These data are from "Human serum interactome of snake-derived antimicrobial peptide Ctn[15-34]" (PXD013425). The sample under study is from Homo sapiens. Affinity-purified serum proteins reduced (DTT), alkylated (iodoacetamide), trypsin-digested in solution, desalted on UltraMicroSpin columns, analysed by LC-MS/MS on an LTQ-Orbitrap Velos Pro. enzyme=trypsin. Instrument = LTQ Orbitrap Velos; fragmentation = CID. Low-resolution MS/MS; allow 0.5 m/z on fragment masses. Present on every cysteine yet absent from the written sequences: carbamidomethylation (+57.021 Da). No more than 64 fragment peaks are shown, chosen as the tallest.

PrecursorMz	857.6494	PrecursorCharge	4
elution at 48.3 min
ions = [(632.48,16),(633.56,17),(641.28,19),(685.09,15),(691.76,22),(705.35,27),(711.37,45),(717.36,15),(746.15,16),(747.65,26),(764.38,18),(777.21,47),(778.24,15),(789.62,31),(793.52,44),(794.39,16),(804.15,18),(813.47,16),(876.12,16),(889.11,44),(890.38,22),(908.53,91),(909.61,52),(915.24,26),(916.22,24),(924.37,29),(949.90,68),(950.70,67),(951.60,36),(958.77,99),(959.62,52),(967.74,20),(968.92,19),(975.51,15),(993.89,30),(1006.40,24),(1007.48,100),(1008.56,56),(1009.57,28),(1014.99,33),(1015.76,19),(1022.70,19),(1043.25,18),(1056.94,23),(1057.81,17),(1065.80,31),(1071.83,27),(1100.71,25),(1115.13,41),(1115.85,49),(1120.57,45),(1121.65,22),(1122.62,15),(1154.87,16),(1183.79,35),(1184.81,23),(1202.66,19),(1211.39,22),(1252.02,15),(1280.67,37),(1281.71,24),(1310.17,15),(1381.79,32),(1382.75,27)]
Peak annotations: 793.52 y6, 908.53 y7 +D, 1007.48 y8 +V, 1120.57 y9 +L, 1280.67 y10 +C, 1381.79 y11 +T, 1115.13 y19++, 1183.79 y20++ +H, 789.62 y20+++, 813.47 y21+++ +A, 889.11 y23+++ +VQ, 1071.83 y28+++, 764.38 b7, 924.37 b17++, 967.74 b18++ +S, 1154.87 b21++ +ITC, 1211.39 b22++ +L, 915.24 b17-H2O++, 993.89 y16++ or y26+++, 794.39 y6 isotope, 909.61 y7 isotope, 1008.56 y8 isotope, 1121.65 y9 isotope, 1281.71 y10 isotope
Rank 1: QSSFKADVQAHGEGQEFSITCLVDEEEMKK, probability 99%
Formula: C145H227N39O53S2 | Mass error: -0.7 ppm | Neutral mass: 3426.568 Da